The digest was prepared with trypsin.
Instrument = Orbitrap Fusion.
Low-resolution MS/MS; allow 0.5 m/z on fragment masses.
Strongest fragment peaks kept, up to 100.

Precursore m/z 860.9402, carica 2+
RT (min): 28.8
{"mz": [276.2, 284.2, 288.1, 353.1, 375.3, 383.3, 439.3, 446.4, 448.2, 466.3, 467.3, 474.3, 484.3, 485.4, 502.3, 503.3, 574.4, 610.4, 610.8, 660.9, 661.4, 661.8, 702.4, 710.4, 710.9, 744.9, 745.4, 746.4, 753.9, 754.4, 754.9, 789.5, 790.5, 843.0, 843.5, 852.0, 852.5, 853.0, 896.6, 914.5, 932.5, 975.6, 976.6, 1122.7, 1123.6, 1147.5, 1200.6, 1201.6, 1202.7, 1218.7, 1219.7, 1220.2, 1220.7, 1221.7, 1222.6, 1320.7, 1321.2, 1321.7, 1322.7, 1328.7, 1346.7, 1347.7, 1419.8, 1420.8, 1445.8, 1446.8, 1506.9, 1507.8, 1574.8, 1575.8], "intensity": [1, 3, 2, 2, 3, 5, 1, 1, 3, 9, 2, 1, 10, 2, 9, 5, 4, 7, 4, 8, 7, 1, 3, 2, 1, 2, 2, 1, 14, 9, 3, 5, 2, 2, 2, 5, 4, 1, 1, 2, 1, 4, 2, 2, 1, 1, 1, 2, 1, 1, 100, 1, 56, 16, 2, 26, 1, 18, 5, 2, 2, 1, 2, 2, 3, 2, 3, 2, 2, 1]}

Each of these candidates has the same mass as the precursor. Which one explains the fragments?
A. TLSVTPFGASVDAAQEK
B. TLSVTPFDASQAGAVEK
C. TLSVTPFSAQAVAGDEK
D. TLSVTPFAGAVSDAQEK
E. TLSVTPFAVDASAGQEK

TLSVTPFDASQAGAVEK, option B.

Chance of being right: 99%
Assigned peaks: 276.2 y2, 284.2 b3-H2O, 375.3 y3, 383.3 b4-H2O, 446.4 y4, 484.3 b5-H2O, 502.3 b5, 503.3 y5, 574.4 y6, 610.4 y12++, 660.9 y13++, 702.4 y7, 710.4 y14++, 753.9 y15++, 789.5 y8, 790.5 y8 M+1, 852.0 precursor-H2O++, 932.5 b9, 975.6 y10, 976.6 y10 M+1, 1122.7 y11, 1123.6 y11 M+1, 1218.7 b12, 1219.7 y12, 1320.7 y13, 1346.7 b14, 1347.7 b14 M+1, 1419.8 y14, 1420.8 y14 M+1, 1445.8 b15, 1446.8 b15 M+1, 1506.9 y15, 1507.8 y15 M+1, 1574.8 b16, 1575.8 b16 M+1